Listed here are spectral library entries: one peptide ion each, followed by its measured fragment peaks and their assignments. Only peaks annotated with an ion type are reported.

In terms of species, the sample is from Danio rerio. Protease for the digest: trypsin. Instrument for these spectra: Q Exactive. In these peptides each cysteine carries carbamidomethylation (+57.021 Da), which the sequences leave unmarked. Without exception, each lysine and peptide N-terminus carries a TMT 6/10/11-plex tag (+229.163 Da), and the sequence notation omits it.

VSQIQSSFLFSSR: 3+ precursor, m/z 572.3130
101.0717[0.08] imm Q
120.0811[0.53] imm F
158.0932[0.07] y1-NH3
175.1199[0.10] y1
216.0984[0.07] int. SQ
230.1710[0.27] whole tag
329.2384[0.10] b1
416.2712[0.27] b2
496.2534[0.24] y4
516.3345[0.12] a3
526.3208[0.11] b3-H2O
544.3293[1.00] b3
609.3342[0.10] y5
657.4127[0.13] b4
843.4340[0.07] y7
930.4728[0.13] y8
Estimated confidence: 99%

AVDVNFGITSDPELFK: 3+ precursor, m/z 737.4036
120.0812[0.74] imm F
199.1075[0.18] int. PE-CO
227.1033[0.23] int. PE
230.1701[0.29] whole tag
301.2091[0.17] b1
376.2763[0.29] y1
515.3033[1.00] b3
523.3452[0.74] y2
614.3756[0.28] b4
728.4158[0.87] b5
862.5227[0.72] y5
932.5043[0.71] b7
Estimated confidence: 99%

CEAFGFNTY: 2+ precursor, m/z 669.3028
120.0809[1.00] imm F
136.0760[0.14] imm Y
216.0983[0.16] int. NT
230.1700[0.92] whole tag
519.2443[0.61] b2
562.2864[0.27] a3
590.2816[0.55] b3
709.3552[0.26] a4
737.3511[0.18] b4
794.3718[0.61] b5
Estimated confidence: 98%

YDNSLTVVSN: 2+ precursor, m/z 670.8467
133.0614[0.26] y1
230.1703[0.41] whole tag
622.3051[0.27] b3
709.3355[0.50] b4
822.4243[0.33] b5
905.4590[1.00] b6-H2O
923.4650[0.47] b6
Estimated confidence: 99%